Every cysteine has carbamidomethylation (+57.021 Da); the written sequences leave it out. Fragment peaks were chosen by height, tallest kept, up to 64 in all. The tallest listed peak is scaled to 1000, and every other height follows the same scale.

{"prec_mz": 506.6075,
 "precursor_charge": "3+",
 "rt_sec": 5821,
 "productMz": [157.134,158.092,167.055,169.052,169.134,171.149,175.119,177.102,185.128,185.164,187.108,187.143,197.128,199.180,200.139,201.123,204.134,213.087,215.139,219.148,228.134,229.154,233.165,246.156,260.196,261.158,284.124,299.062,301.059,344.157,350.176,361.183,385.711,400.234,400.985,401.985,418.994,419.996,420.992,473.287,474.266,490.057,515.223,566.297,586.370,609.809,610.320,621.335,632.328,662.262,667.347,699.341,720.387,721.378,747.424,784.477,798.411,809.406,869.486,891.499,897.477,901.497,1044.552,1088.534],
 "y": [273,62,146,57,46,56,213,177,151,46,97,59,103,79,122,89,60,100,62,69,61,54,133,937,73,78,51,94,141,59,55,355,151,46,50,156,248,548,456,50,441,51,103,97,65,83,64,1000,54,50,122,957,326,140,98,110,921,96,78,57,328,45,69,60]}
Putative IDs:
1) ALNREDVVFLDAR, almost certain, 99%
Theoretical neutral mass: 1516.7998 Da
Backbone bonds with an ion: 9 of 12
Protein match: Sulfurtransferase (rhdA2, O67668)
Position in protein: 170-182
Protein's organism: Aquifex aeolicus
Neutral mass: 1516.801 Da
Peak labels: 157.13 a2+, 158.09 y1-NH3+, 175.12 y1+, 185.13 b2+, 200.14 int(LN-CO), 228.13 int(LN), 233.17 int(FL-CO), 246.16 y2+, 261.16 int(FL), 344.16 y3-NH3+, 350.18 b6++, 361.18 y3+, 474.27 y4+, 515.22 int(NRED), 610.32 y10++, 621.34 y5+, 667.35 y11++, 699.34 b6+, 798.41 b7+, 869.49 a8+, 897.48 b8+, 1044.55 b9+

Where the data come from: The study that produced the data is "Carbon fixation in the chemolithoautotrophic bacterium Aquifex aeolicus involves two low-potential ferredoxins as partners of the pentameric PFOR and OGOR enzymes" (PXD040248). organism=Aquifex aeolicus. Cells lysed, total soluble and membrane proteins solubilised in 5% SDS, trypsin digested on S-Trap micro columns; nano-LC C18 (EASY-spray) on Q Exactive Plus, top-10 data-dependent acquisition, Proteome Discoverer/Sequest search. Enzyme: trypsin. Fragmentation mode: HCD.